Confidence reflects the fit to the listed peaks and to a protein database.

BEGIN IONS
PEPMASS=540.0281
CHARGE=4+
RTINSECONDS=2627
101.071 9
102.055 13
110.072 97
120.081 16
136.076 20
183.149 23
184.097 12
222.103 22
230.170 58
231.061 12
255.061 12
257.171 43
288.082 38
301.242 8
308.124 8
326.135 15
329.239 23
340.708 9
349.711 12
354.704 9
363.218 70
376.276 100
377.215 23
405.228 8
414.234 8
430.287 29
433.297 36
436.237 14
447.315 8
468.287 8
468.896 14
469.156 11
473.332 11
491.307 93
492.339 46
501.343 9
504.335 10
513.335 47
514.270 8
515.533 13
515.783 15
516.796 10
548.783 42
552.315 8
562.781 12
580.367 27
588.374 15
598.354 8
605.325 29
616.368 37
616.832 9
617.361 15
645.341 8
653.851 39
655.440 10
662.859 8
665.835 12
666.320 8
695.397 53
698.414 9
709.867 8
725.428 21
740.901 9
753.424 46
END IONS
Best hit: [+229.1629]-VTWHPLS[+79.9663]AEEGQHK[+229.1629]
How sure: 99%
Close rivals: nothing close
PTMs: a TMT 6/10/11-plex tag on the N-terminus, phosphorylation on S7 and a TMT 6/10/11-plex tag on K14 | Theoretical neutral mass: 2156.0821 Da | Precursor mass error: +0.5 ppm | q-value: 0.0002 | From protein: Collagen alpha-1(XIV) chain (Col14a1, Q80X19) | Organism: Mus musculus | Precursor neutral mass: 2156.083 Da | Order taken from the database: P5-S7, A8-E9, G11-Q12
Assignments: 376.276 (y1), 513.335 (y2), 257.171 (y2²⁺), 698.414 (y4), 349.711 (y4²⁺), 414.234 (y5²⁺), 514.270 (y7²⁺), 468.896 (y10³⁺), 329.239 (b1), 430.287 (b2), 616.368 (b3), 753.424 (b4), 377.215 (b4²⁺), 405.228 (y5-H2O²⁺), 548.783 (y8-H3PO4²⁺), 605.325 (y9-H3PO4²⁺), 653.851 (y10-H3PO4²⁺), 598.354 (b3-H2O), 516.796 (b7-H3PO4²⁺), 552.315 (b8-H3PO4²⁺), 616.832 (b9-H3PO4²⁺), 709.867 (b11-H3PO4²⁺), 301.242 (a1), 588.374 (a3), 725.428 (a4), 515.533 (precursor-H3PO4⁴⁺), 101.071 (Imm-Q), 102.055 (Imm-E), 110.072 (Imm-H), 230.170 (tag ion), 515.783 (precursor-H3PO4⁴⁺+i)

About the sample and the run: Organism(s): Mus musculus. The study maps protein phosphorylation in mouse liver at day 5 after partial hepatectomy, the termination phase of liver regeneration. It compares this with control liver. Samples were TMT-labelled and pooled, fractionated by high-pH reverse-phase chromatography, and phosphopeptides were enriched before LC-MS/MS. The sample: material: liver; extract: phosphopeptides (IMAC enrichment). Digested with trypsin. MS/MS on Q Exactive Plus, fragmentation by HCD.